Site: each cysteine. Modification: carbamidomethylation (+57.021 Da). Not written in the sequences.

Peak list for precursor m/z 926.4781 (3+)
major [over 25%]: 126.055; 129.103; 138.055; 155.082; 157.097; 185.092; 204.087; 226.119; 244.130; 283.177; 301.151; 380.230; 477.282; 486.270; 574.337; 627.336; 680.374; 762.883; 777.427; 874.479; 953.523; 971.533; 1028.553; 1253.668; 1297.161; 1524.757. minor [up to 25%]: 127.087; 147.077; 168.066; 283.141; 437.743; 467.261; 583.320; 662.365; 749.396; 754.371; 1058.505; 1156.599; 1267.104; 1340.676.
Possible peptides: {"SPPGKPQGPPPQGGNQPQGPPPPPGKPQG": "90%"}
PTMs: none; Molecular formula: C123H189N37O37; Precursor error: +2.9 ppm; Cleavages seen: 12 of 28; Precursor neutral mass: 2776.412 Da
Fragment matches:
internal PG-CO	127.09
internal PG	155.08
a2	157.10
b2	185.09
internal PQ	226.12
y3-H2O	283.14
internal PGK	283.18
y3	301.15
internal PPGK	380.23
y9^2	437.74
b5	467.26
internal PPGKP	477.28
y5	486.27
internal PPPPGK	574.34
y6	583.32
y13^2	627.34
y7	680.37
b8	749.40
b16-NH3^2	754.37
b16^2	762.88
y8	777.43
y9	874.48
y10	971.53
y11	1028.55
y13	1253.67
y27^2	1297.16
b16	1524.76

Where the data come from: This one is from Homo sapiens. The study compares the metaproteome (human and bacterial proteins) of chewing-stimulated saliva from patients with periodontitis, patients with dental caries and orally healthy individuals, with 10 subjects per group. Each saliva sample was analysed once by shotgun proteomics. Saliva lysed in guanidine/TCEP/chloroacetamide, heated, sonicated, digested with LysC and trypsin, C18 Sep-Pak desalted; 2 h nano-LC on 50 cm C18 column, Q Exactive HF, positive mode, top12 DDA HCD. The sample: material: stimulated saliva; extract: LysC and trypsin digest; method: nano-LC C18 reversed phase, Q Exactive HF, top12 DDA HCD. Note that fragmentation was by HCD.